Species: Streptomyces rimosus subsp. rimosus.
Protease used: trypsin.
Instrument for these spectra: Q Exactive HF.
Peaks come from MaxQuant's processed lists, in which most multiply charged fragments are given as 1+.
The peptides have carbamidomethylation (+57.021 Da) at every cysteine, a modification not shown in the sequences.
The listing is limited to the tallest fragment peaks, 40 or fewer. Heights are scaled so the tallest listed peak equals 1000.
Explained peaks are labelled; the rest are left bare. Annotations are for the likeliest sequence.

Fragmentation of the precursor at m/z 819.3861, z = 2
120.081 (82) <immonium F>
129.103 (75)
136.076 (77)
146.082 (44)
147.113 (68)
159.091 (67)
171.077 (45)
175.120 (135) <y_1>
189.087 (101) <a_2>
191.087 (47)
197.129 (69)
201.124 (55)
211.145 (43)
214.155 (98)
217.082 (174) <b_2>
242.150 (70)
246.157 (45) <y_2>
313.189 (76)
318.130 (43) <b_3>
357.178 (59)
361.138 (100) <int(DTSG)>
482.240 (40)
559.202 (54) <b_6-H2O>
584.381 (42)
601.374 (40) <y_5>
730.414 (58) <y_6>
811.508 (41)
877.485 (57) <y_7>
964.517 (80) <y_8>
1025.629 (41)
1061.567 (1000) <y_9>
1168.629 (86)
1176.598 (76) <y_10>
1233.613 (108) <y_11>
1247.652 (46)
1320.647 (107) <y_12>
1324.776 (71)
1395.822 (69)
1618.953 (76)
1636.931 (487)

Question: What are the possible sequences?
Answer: TDTSGDPSFEELLAR
Probability: 99%

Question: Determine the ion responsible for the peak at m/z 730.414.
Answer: The ion y_6 accounts for m/z 730.414: the last 6 residues (EELLAR), charge 1+.

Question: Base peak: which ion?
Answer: The ion at m/z 1061.567 is y_9, corresponding to the last 9 residues (PSFEELLAR), charge 1+.

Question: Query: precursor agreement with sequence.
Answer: The computed m/z is 819.3863; the error is therefore -0.2 ppm.